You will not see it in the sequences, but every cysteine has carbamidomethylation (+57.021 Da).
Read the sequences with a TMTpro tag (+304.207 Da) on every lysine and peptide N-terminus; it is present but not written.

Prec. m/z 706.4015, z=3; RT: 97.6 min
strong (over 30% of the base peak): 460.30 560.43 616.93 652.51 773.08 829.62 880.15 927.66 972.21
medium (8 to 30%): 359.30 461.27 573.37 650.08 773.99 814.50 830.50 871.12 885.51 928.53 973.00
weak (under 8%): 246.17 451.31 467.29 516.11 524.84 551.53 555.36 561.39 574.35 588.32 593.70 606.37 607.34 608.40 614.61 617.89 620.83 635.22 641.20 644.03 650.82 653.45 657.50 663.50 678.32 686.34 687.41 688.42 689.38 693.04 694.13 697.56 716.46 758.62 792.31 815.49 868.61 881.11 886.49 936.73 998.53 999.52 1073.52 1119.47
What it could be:
1) INSENADALAQLLTLAR - 90%
Mods: only the fixed ones; Chemical formula: C85[13C]7H158N24[15N]2O30; Error: +0.7 ppm; Bonds covered: 9 of 16; Protein: E3 ubiquitin-protein ligase UBR1 (UBR1, Q8IWV7); Observed mass: 2116.183 Da; Residues the ladder does not order: I1-A8
Assigned peaks: 246.17 is y_2 +AR; 359.30 is y_3 +L; 460.30 is y_4 +T; 573.37 is y_5 +L; 814.50 is y_7 +QL; 885.51 is y_8 +A; 998.53 is y_9 +L; 1119.47 is b_8; 560.43 is b_8 2+; 616.93 is b_9 2+ +L; 652.51 is b_10 2+ +A; 716.46 is b_11 2+ +Q; 773.08 is b_12 2+ +L; 829.62 is b_13 2+ +L; 880.15 is b_14 2+ +T; 972.21 is b_16 2+ +LA; 555.36 is y_5-H2O; 871.12 is b_14-H2O 2+; 927.66 is b_15-H2O 2+; 461.27 is y_4 iso1; 574.35 is y_5 iso1; 815.49 is y_7 iso1; 886.49 is y_8 iso1

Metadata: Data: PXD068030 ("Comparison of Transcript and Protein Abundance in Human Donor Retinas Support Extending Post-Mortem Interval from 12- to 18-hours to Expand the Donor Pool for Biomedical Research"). organism=Homo sapiens. Experimental condition: material: retina (macular punch inferior to fovea); mixed in multiplex: post-mortem interval 12 h and 18 h, 7 donors; fraction: high pH fraction 31% acetonitrile. For digestion, trypsin was used. The spectra come from Orbitrap Eclipse, and fragmentation was by CID. MS2 resolution: low (0.5 m/z tolerance).